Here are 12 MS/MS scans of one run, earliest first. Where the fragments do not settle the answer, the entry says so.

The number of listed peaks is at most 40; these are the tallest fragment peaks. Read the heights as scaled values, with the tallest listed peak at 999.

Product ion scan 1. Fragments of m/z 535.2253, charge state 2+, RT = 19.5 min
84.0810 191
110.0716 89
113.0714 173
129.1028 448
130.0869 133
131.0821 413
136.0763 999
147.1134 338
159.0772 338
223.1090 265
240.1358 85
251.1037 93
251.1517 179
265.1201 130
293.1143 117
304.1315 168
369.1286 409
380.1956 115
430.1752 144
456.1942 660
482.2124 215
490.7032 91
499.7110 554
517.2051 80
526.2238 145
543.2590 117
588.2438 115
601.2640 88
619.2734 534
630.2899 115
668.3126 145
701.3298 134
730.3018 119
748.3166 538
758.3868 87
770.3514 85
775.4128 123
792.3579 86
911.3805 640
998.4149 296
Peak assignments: 84.0810 = Imm-K-NH3, 110.0716 = Imm-H, 129.1028 = y1-H2O, 130.0869 = y1-NH3, 131.0821 = a2, 136.0763 = Imm-Y, 147.1134 = y1, 159.0772 = b2, 223.1090 = SY-CO internal, 251.1037 = SY internal, 251.1517 = HL internal, 265.1201 = YE-CO internal, 293.1143 = YE internal, 304.1315 = b3-H2O, 369.1286 = y2, 380.1956 = EHL internal, 430.1752 = YEH internal, 456.1942 = y6 2+, 482.2124 = y3, 490.7032 = y7-H2O 2+, 499.7110 = y7 2+, 517.2051 = SYEH internal, 526.2238 = prec-H2O 2+, 543.2590 = YEHL internal, 588.2438 = b5, 601.2640 = y4-H2O, 619.2734 = y4, 701.3298 = b6, 730.3018 = y5-H2O, 748.3166 = y5, 911.3805 = y6, 998.4149 = y7
Peptide: ASYEHLC(+119.00)K (strong, 90%)
Theoretical neutral mass: 1068.4369 Da; Explained intensity: 91%; Residues the ladder does not order: none

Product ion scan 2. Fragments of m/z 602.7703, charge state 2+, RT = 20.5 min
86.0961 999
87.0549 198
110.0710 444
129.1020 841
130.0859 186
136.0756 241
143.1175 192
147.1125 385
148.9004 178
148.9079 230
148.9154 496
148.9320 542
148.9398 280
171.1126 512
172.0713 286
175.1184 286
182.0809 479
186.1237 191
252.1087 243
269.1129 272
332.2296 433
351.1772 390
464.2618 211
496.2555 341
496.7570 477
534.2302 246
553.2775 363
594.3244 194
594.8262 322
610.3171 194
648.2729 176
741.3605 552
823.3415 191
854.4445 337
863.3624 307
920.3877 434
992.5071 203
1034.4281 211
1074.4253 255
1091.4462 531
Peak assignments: 86.0961 = Imm-L/I, 87.0549 = Imm-N, 110.0710 = Imm-H, 136.0756 = Imm-Y, 143.1175 = a2, 171.1126 = b2, 182.0809 = y1, 269.1129 = y2, 534.2302 = y4, 648.2729 = y5, 863.3624 = y7, 920.3877 = y8, 1034.4281 = y9, 1074.4253 = y10-NH3, 1091.4462 = y10
Peptide: LGNGSQNHQSY (very strong, 99%)
Theoretical neutral mass: 1203.5269 Da; Explained intensity: 40%; Specificity: one end was not made by the enzyme; Residues the ladder does not order: S5-Q6, H8-Q9

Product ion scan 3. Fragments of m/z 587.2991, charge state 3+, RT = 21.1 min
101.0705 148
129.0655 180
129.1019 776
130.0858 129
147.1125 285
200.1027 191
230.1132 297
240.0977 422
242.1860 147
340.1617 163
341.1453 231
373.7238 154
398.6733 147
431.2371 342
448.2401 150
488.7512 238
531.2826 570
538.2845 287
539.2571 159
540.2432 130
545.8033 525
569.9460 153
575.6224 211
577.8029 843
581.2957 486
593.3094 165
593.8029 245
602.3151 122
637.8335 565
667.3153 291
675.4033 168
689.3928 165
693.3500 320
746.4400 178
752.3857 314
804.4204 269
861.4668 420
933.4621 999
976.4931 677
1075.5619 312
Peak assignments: 101.0705 = a1, 129.1019 = y1-H2O, 130.0858 = y1-NH3, 147.1125 = y1, 200.1027 = QA internal, 230.1132 = QT internal, 240.0977 = b2-NH3, 340.1617 = b3-H2O, 341.1453 = b3-NH3, 373.7238 = y7 2+, 431.2371 = y8 2+, 448.2401 = y4, 488.7512 = y9 2+, 538.2845 = y10 2+, 539.2571 = b5-H2O, 540.2432 = b5-NH3, 581.2957 = prec-H2O 3+, 593.3094 = y11-H2O 2+, 593.8029 = y11-NH3 2+, 602.3151 = y11 2+, 637.8335 = y12 2+, 667.3153 = b6-H2O, 675.4033 = y6, 693.3500 = y13-NH3 2+, 746.4400 = y7, 752.3857 = y14 2+, 861.4668 = y8, 976.4931 = y9, 1075.5619 = y10
Peptide: QQTQAQVDN(+0.98)AKVETAK (very strong, 99%)
Theoretical neutral mass: 1758.8748 Da; Explained intensity: 67%; Residues the ladder does not order: T3-Q4, K11-V12, E13-A15

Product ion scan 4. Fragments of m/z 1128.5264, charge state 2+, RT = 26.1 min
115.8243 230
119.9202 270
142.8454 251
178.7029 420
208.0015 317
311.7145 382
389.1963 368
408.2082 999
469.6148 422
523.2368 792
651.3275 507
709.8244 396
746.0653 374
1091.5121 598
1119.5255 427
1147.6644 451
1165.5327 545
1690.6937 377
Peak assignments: 408.2082 = y4, 523.2368 = y5, 651.3275 = y6, 1091.5121 = y10, 1119.5255 = prec-H2O 2+, 1165.5327 = b11
Peptide: LTGQQWGADHAPEVDKN(+0.98)SSSK (weak, 60%)

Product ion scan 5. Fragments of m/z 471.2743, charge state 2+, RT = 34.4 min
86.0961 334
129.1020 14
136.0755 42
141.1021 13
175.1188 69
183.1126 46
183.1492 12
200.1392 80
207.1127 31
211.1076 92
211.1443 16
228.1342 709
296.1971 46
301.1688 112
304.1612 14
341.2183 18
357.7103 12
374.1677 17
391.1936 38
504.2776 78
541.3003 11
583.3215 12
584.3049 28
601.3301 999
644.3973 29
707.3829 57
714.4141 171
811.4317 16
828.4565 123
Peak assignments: 86.0961 = Imm-L/I, 175.1188 = y1, 183.1492 = IP-CO internal, 200.1392 = a2, 211.1076 = b2-NH3, 211.1443 = IP internal, 228.1342 = b2, 301.1688 = y5 2+, 304.1612 = y2, 341.2183 = b3, 357.7103 = y6 2+, 374.1677 = y3-NH3, 391.1936 = y3, 504.2776 = y4, 583.3215 = y5-H2O, 584.3049 = y5-NH3, 601.3301 = y5, 714.4141 = y6, 811.4317 = y7-NH3, 828.4565 = y7
Peptide: INIPLSER (very strong, 99%)
Theoretical neutral mass: 940.5342 Da; Explained intensity: 91%; Specificity: one end was not made by the enzyme; Residues the ladder does not order: none

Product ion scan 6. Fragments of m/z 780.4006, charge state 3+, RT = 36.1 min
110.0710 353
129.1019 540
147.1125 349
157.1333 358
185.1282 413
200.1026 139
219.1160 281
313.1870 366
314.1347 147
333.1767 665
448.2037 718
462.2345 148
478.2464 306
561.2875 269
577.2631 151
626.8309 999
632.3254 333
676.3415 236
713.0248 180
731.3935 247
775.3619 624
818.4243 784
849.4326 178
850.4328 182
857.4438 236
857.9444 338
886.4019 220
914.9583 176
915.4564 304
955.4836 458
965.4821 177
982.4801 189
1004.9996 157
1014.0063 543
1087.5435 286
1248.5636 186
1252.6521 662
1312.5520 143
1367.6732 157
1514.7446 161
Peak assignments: 110.0710 = Imm-H, 129.1019 = y1-H2O, 147.1125 = y1, 157.1333 = a2, 185.1282 = b2, 200.1026 = AQ internal, 313.1870 = b3, 314.1347 = PTD internal, 333.1767 = y3, 448.2037 = y4, 462.2345 = DAKF internal, 478.2464 = y9 2+, 561.2875 = y5, 626.8309 = y12 2+, 632.3254 = y6, 676.3415 = y19 3+, 731.3935 = y7, 818.4243 = y8, 857.4438 = y16 2+, 857.9444 = y16 2+ M+1, 914.9583 = y17 2+, 915.4564 = y17 2+ M+1, 955.4836 = y9, 965.4821 = y18 2+, 1004.9996 = y19-H2O 2+, 1014.0063 = y19 2+, 1087.5435 = b10, 1252.6521 = y12, 1367.6732 = y13, 1514.7446 = y14
Peptide: IAQPTDAKFDPSIHSVALN(+0.98)GEK (very strong, 99%)
Theoretical neutral mass: 2338.1805 Da; Explained intensity: 83%; Residues the ladder does not order: I1-A2, A7-K8, P11-I13, G20-E21

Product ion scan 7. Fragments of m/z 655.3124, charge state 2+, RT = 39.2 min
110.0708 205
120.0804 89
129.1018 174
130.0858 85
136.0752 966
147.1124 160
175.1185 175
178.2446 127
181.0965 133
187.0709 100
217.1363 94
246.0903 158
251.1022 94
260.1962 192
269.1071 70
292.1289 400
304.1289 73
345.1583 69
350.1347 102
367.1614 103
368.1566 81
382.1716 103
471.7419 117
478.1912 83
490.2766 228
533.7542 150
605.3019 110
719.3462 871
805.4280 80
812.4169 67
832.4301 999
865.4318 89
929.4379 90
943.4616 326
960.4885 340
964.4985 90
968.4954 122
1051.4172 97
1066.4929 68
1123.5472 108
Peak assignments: 136.0752 = Imm-Y, 175.1185 = y1, 187.0709 = b2, 292.1289 = YQ internal, 350.1347 = b3, 471.7419 = y7-H2O 2+, 478.1912 = b4, 490.2766 = y3, 605.3019 = y4, 719.3462 = y5, 832.4301 = y6, 943.4616 = y7-NH3, 960.4885 = y7, 1123.5472 = y8
Peptide: ADYQINDW(+15.99)LR (moderate, 75%)

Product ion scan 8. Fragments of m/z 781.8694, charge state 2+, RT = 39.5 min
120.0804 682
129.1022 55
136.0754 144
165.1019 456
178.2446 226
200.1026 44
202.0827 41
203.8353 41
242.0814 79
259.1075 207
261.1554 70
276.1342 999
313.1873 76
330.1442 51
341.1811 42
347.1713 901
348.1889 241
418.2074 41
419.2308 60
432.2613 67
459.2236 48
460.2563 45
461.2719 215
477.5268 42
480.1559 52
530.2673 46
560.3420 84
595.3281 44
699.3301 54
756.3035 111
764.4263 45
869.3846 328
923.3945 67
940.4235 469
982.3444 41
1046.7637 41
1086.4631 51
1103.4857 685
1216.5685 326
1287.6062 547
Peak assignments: 120.0804 = Imm-F, 129.1022 = y1-H2O, 136.0754 = Imm-Y, 200.1026 = QA internal, 202.0827 = SN internal, 259.1075 = b2-NH3, 261.1554 = y2, 276.1342 = b2, 313.1873 = QAL internal, 330.1442 = b3-NH3, 347.1713 = b3, 348.1889 = y3, 419.2308 = ALYA internal, 432.2613 = a4, 460.2563 = b4, 461.2719 = y4, 480.1559 = ASC(+119.00)V internal, 560.3420 = y5, 699.3301 = y12-H2O 2+, 869.3846 = y7, 923.3945 = y8-NH3, 940.4235 = y8, 1086.4631 = y9-NH3, 1103.4857 = y9, 1216.5685 = y10, 1287.6062 = y11
Peptide: FQALYASC(+119.00)VLSNK (strong, 85%)
Theoretical neutral mass: 1561.7269 Da; Explained intensity: 83%; Residues the ladder does not order: F1-Q2, S7-C8, N12-K13

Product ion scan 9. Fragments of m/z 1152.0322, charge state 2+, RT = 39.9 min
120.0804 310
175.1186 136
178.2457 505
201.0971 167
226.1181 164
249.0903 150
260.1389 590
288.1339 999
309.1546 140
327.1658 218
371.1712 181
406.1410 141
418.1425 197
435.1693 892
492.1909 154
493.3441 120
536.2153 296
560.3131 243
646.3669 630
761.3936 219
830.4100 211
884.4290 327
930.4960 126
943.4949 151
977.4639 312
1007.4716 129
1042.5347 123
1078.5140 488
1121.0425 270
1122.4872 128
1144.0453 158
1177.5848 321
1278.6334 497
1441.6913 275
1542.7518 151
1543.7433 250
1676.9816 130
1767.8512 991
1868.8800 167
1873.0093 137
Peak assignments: 120.0804 = Imm-F, 226.1181 = PQ internal, 249.0903 = M(+15.99)T internal, 260.1389 = a2, 288.1339 = b2, 309.1546 = TPQ-H2O internal, 327.1658 = TPQ internal, 371.1712 = b3-CH4SO, 418.1425 = b3-NH3, 435.1693 = b3, 536.2153 = b4, 646.3669 = y5, 761.3936 = y6, 884.4290 = y15 2+, 977.4639 = y8, 1078.5140 = y9, 1177.5848 = y10, 1278.6334 = y11, 1441.6913 = y12, 1542.7518 = y13, 1543.7433 = y13 M+1, 1767.8512 = y15
Peptide: (+26.02)-NFM(+15.99)TPQTYTVTSEDGQWKK (strong, 85%)
Theoretical neutral mass: 2302.0576 Da; Explained intensity: 73%; Residues the ladder does not order: N1-F2, P5-Q6, S12-E13, G15-K19

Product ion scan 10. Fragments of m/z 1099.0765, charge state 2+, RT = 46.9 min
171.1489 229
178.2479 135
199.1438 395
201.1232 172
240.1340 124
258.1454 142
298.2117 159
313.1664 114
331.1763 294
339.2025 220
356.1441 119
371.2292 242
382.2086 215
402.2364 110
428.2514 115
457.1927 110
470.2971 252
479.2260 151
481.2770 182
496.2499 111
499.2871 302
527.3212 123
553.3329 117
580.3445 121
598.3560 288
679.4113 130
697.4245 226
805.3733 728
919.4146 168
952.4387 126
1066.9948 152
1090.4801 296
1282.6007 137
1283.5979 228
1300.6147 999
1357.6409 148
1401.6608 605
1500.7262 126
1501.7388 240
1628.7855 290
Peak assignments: 171.1489 = a2, 199.1438 = b2, 201.1232 = VT internal, 240.1340 = VTG-H2O internal, 258.1454 = VTG internal, 298.2117 = b3, 331.1763 = y2-H2O, 356.1441 = PEE internal, 371.2292 = VTGL internal, 382.2086 = PLGN internal, 457.1927 = PEET internal, 496.2499 = PLGNN internal, 679.4113 = b8-H2O, 697.4245 = b8, 805.3733 = y6, 919.4146 = y7, 1090.4801 = y9, 1282.6007 = y11-H2O, 1283.5979 = y11-NH3, 1300.6147 = y11, 1401.6608 = y12, 1500.7262 = y13, 1628.7855 = y15
Peptide: VVVTGLGAVTPLGNNPEETW(+15.99)K (very weak, 35%)

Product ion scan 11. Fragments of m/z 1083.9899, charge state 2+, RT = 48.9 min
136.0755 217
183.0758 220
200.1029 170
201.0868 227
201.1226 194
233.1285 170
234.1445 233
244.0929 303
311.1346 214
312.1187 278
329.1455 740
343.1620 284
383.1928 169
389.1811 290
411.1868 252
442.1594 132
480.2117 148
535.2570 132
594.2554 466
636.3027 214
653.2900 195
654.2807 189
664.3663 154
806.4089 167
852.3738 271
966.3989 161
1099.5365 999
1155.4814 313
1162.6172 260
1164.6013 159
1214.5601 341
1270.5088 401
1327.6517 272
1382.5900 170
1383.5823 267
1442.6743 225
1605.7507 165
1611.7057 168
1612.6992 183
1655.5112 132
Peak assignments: 183.0758 = b2-NH3, 200.1029 = b2, 201.0868 = AE internal, 234.1445 = y2, 244.0929 = QD internal, 311.1346 = b3-H2O, 312.1187 = b3-NH3, 329.1455 = b3, 343.1620 = VQD internal, 411.1868 = b4-NH3, 480.2117 = y4, 594.2554 = y5, 653.2900 = b6-H2O, 966.3989 = y8, 1099.5365 = b10, 1382.5900 = y12, 1383.5823 = y12 M+1
Peptide: QAEVQDIIDSTDAWNMDSK as its M+1 isotope (strong, 90%)
Theoretical neutral mass: 2164.9583 Da; Explained intensity: 52%; Protein: Energy-dependent translational throttle protein EttA (ettA, A0A246EX97); Position in protein: 136-154; Species: Prevotella intermedia; Residues the ladder does not order: Q1-A2, V4-I7, I8-S10, D12-W14, M16-D17, S18-K19

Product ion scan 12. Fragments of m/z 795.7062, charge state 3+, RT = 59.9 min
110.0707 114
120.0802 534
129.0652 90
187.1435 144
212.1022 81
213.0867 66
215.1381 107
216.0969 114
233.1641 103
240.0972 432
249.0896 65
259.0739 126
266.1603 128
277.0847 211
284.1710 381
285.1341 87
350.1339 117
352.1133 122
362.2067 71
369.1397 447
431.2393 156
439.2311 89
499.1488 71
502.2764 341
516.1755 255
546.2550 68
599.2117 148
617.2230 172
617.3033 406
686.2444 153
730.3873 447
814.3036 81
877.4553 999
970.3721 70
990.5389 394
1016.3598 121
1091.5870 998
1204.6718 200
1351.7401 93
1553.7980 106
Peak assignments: 110.0707 = Imm-H, 120.0802 = Imm-F, 187.1435 = IT-CO internal, 212.1022 = a2, 215.1381 = IT internal, 216.0969 = SQ internal, 240.0972 = b2, 249.0896 = M(+15.99)T internal, 259.0739 = EM(+15.99)-H2O internal, 266.1603 = y2-H2O, 277.0847 = EM(+15.99) internal, 284.1710 = y2, 285.1341 = FH internal, 350.1339 = SDF internal, 352.1133 = b3-NH3, 362.2067 = FIT internal, 369.1397 = b3, 431.2393 = y3, 439.2311 = y7 2+, 499.1488 = b4-NH3, 502.2764 = y4, 516.1755 = b4, 599.2117 = b5-H2O, 617.2230 = b5, 617.3033 = y5, 686.2444 = b6-H2O, 730.3873 = y6, 814.3036 = b7-H2O, 877.4553 = y7, 970.3721 = b9-CH4SO, 990.5389 = y8, 1016.3598 = b9-H2O, 1091.5870 = y9, 1204.6718 = y10, 1351.7401 = y11, 1553.7980 = y13
Peptide: (-18.01)-EQEM(+15.99)TSQSDFITLFIDAFHK (moderate, 75%)

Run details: Sample species: Prevotella intermedia ATCC 25611 = DSM 20706. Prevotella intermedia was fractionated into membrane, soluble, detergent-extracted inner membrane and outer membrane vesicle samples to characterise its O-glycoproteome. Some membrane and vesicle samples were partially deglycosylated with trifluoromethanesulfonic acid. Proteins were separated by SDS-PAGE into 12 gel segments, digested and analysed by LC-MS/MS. The sample: strain: ATCC 25611. The proteins were cleaved with trypsin. Mass spectrometer used: Orbitrap Fusion Lumos.